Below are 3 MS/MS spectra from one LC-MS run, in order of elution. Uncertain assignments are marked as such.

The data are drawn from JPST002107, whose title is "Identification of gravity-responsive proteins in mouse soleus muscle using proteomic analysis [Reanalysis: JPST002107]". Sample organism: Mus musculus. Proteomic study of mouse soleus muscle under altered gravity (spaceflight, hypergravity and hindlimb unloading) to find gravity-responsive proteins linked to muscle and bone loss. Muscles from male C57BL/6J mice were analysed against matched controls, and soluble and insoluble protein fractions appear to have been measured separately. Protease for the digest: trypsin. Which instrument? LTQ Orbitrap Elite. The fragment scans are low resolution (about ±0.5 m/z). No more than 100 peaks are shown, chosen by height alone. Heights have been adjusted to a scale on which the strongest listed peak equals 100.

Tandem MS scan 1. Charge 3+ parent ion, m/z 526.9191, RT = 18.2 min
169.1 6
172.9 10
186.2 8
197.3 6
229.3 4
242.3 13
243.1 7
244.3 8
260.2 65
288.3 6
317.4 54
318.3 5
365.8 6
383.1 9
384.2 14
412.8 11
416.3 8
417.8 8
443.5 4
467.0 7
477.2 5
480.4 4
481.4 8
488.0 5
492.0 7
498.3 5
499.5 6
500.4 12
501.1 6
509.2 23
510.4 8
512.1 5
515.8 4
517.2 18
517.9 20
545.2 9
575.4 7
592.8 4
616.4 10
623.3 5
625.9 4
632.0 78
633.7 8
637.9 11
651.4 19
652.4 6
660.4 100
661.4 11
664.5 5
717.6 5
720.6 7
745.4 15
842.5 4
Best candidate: C[+57.0215]REVAENC[+57.0215]K[+57.0215]DIK - 0.40; or C[+57.0215]REVAENC[+57.0215]KD[+57.0215]IK - 0.30; or none of these - 0.30
Observed mass: 1577.735 Da
Fragment ions, assuming the first:
242.3: y2-H2O
260.2: y2
317.4: b2
417.8: y6²⁺
509.2: y8-H2O²⁺ or y8-NH3²⁺
517.9: y8²⁺
545.2: b4
616.4: b5
632.0: y10²⁺
651.4: b10-H2O²⁺
660.4: b10²⁺
720.6: y5
745.4: b6

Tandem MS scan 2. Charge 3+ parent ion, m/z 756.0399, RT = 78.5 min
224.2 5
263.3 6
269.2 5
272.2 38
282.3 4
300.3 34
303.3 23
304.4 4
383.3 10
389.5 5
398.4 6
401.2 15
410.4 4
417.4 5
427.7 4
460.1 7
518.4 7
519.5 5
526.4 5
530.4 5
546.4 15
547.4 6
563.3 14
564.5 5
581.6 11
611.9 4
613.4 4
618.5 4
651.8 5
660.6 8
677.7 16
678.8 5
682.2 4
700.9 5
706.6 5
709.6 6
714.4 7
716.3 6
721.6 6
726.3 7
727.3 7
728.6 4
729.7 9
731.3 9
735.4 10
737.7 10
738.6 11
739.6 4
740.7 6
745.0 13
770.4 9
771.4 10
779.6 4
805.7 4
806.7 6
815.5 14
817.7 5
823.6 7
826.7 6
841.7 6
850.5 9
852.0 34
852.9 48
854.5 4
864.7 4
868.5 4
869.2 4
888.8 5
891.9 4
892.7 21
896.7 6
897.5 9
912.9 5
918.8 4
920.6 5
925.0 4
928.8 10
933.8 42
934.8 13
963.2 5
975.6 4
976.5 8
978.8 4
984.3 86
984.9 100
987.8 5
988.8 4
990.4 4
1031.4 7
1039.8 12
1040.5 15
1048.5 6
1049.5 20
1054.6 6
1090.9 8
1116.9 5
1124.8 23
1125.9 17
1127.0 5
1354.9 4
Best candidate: [+57.0215]-LETYYNATEPVISFYDKR - 0.75; or LE[+57.0215]TYYNATEPVISFYDKR - 0.10; or none of these - 0.15
Observed mass: 2265.098 Da
Fragment ions, assuming the first:
272.2: a2
300.3: b2
303.3: y2
383.3: b3-H2O
401.2: b3
546.4: b4-H2O
547.4: b4-H2O+i
581.6: y4
677.7: y11²⁺
728.6: y5
815.5: y6
852.0: y14²⁺
928.8: y7
933.8: y15²⁺
984.3: y16²⁺
1039.8: y17-H2O²⁺
1124.8: y9
1125.9: y9+i
1354.9: y11

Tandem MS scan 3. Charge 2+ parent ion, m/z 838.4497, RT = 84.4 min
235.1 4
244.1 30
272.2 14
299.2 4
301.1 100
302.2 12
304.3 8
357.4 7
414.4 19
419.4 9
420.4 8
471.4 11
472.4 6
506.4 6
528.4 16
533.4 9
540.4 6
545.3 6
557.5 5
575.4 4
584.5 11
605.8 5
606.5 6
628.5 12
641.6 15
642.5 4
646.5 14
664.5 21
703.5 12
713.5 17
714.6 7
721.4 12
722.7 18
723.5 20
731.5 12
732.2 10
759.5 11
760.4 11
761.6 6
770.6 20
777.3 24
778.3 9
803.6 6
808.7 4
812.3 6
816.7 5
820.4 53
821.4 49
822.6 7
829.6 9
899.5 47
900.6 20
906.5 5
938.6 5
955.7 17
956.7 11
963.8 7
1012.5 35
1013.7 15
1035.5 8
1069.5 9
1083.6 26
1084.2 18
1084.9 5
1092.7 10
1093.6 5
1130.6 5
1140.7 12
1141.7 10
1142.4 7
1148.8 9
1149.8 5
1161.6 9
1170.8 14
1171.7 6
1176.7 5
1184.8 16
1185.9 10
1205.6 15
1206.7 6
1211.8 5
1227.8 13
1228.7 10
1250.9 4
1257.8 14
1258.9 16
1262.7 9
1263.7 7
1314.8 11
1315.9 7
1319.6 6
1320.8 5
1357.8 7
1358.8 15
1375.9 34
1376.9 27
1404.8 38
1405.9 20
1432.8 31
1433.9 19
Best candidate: TLFSSQIEELNLPK[+57.0215] - 0.60; or none of these - 0.40
Observed mass: 1674.885 Da
Fragment ions:
301.1: y2
414.4: y3
528.4: y4
641.6: y5
642.5: y5+i
646.5: b6-H2O
664.5: b6
731.5: y12²⁺
759.5: b7-H2O
760.4: b7-NH3
761.6: b7-NH3+i
770.6: y6
777.3: b7
778.3: b7+i
829.6: parent-H2O²⁺
899.5: y7
900.6: y7+i
906.5: b8
1012.5: y8
1013.7: y8+i
1035.5: b9
1130.6: b10-H2O
1140.7: y9
1141.7: y9+i
1148.8: b10
1149.8: b10+i
1227.8: y10
1228.7: y10+i
1262.7: b11
1263.7: b11+i
1314.8: y11
1315.9: y11+i
1357.8: b12-H2O
1358.8: b12-NH3
1375.9: b12
1376.9: b12+i